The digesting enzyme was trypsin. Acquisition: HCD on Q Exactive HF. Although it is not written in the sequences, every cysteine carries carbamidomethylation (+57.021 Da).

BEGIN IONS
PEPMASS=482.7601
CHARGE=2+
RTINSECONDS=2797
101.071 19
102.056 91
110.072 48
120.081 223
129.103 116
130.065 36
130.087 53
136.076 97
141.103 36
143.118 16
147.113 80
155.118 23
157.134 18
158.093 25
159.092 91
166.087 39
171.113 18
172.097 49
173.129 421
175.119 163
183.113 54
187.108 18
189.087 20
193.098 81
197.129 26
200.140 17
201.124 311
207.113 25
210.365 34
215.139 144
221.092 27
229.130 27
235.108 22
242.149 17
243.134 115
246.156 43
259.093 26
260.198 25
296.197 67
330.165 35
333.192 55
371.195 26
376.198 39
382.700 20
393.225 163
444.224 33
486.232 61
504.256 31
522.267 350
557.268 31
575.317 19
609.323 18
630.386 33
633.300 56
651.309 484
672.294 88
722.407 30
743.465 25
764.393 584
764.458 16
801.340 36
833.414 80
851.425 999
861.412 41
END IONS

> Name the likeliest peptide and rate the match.
ISLEEFAR - 99%

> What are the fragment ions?
ion	m/z
y1	175.119
y2	246.156
y3	393.225
y4	522.267
y5	651.309
y6	764.393
y6^2	382.700
y7	851.425
b2	201.124
y1-NH3	158.093
y2-NH3	229.130
y3-NH3	376.198
y4-H2O	504.256
y5-H2O	633.300
y7-H2O	833.414
b2-H2O	183.113
b3-H2O	296.197
a2	173.129
LE-CO internal	215.139
LE internal	243.134
EE internal	259.093
SLE internal	330.165
imm(E)	102.056
imm(F)	120.081

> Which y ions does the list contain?
y1, y2, y3, y4, y5, y6 and y7.

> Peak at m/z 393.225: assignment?
The peak at m/z 393.225 comes from y3, that is, the last 3 residues (FAR), charge 1+.

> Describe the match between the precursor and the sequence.
The calculated m/z equals 482.7585; accordingly, the error equals +3.2 ppm.